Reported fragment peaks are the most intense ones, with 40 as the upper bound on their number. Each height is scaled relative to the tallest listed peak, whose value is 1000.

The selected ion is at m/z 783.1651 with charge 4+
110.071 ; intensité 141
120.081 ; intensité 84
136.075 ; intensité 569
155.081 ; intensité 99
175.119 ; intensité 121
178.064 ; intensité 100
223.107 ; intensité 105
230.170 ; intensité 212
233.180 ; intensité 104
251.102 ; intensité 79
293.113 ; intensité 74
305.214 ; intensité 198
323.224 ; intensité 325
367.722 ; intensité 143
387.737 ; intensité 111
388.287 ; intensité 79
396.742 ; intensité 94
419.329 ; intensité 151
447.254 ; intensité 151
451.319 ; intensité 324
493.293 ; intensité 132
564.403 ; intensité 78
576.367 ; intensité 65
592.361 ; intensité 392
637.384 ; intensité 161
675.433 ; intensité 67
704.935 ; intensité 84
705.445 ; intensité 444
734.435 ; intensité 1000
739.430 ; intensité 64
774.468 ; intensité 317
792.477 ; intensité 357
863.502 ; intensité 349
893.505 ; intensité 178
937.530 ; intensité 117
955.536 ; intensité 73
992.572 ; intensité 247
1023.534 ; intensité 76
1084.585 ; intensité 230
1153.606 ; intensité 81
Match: (tmtpro)-STVISYEC(cam)C(cam)PGYE(me)K(tmtpro)VPGEK(tmtpro) - 85%
PTMs: a TMTpro tag on the N-terminus, carbamidomethylation on C8, carbamidomethylation on C9, methylation on E13, a TMTpro tag on K14 and a TMTpro tag on K19
Formula: C120[13C]21H224N26[15N]6O42S2
Matched intensity: 76%
Cleavages seen: 11 of 18
Source protein: Transforming growth factor-beta-induced protein ig-h3 (TGFBI, Q15582)
Precursor neutral mass: 3128.631 Da
Order not fixed by the main ion series: S1-T2, P10-Y12, E13-V15, G17-E18
Peaks accounted for:
734.435,y4
136.075,Y immonium
705.445,b4
592.361,b3
792.477,b5
863.502,y10²⁺
451.319,y1
774.468,b5-H2O
992.572,internal PGYE(me)K(tmtpro)V
1084.585,b7
305.214,whole tag
893.505,internal PGYE(me)K(tmtpro)
637.384,y3
367.722,y4²⁺
493.293,b2
937.530,b6-H2O
223.107,internal SY-CO
155.081,internal PG
704.935,y7²⁺
251.102,internal SY
1023.534,y12²⁺
293.113,internal YE
955.536,b6
675.433,internal E(me)K(tmtpro)V
576.367,internal E(me)K(tmtpro)
739.430,internal YE(me)K(tmtpro)

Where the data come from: Derived from Homo sapiens. Digest: trypsin. Spectra from Orbitrap Exploris 480, fragmentation method HCD.